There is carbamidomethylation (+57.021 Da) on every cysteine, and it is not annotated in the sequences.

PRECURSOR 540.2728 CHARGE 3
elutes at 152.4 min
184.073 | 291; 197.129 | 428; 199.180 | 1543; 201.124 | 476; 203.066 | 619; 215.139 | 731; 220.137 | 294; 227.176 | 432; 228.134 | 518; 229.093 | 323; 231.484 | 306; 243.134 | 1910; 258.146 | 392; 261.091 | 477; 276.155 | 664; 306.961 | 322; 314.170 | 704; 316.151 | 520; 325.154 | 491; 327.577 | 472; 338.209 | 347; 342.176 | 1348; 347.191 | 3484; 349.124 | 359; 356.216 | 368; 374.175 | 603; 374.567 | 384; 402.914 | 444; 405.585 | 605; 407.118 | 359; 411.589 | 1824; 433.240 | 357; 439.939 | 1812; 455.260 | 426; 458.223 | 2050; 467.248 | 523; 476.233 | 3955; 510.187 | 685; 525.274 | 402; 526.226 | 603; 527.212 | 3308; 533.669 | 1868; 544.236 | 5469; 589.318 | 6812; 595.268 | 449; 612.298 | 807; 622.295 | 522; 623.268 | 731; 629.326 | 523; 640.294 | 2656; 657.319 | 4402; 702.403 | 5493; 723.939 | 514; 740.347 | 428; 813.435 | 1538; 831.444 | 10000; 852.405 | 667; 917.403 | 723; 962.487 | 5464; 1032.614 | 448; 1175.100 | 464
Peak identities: 831.444 y7; 589.318 y5; 702.403 y6; 544.236 b5; 962.487 y8; 657.319 b6; 476.233 y4; 347.191 y3; 527.212 b5-17; 640.294 b6-17; 458.223 y4-18; 243.134 internal-EL; 199.180 internal-LL-28; 813.435 y7-18; 342.176 internal-LNN; 215.139 internal-EL-28; 917.403 b8; 314.170 internal-LEA; 276.155 y2; 203.066 b2; 374.175 internal-LME; 526.226 b5-18; 629.326 a6; 316.151 b3; 228.134 internal-LN; 261.091 internal-ME; 227.176 internal-LL; 455.260 internal-LNNL; 258.146 y2-18; 356.216 internal-ELL; 338.209 internal-ELL-18; 229.093 internal-NN
Likeliest peptide: SDLNNLMELLEAEK - 99%
Chemical formula: C68H115N17O26S | Mass error: +2.8 ppm | Matched intensity: 79% | Source protein: Kinesin-like protein KIF15 (KIF15, Q9NS87) | Observed mass: 1617.797 Da | Order not fixed by the main ion series: S1-D2, E13-K14

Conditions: The sample was obtained from Homo sapiens. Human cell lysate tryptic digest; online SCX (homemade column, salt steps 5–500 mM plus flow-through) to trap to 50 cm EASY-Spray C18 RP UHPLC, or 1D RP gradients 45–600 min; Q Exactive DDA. Experimental condition: run type: fraction series; material: cell lysate tryptic digest; method: 2D SCX-RP UHPLC-MS/MS, long gradients; fraction: SCX 10 mM salt step. Protein digestion was performed with trypsin. Fragmentation was done with HCD.